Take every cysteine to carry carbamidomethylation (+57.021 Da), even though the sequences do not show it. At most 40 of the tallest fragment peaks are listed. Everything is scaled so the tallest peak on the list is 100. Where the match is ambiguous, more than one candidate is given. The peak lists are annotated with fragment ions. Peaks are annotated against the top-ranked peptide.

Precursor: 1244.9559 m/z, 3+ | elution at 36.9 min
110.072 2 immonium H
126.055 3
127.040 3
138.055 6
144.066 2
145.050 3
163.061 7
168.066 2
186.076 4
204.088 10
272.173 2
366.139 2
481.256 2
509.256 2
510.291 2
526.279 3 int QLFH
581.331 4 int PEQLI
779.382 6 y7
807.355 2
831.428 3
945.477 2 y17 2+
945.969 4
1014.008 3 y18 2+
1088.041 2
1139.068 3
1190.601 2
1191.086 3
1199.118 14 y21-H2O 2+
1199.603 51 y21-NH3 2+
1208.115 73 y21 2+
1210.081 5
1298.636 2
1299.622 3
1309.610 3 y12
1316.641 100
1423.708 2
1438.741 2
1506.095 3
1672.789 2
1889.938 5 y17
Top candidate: [Acetyl]-VVDEVRTGTYRQLFHPEQLITGKEDAANNYAR (possible)
Measured neutral mass: 3731.846 Da

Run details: Species: Homo sapiens. Fragmentation: HCD.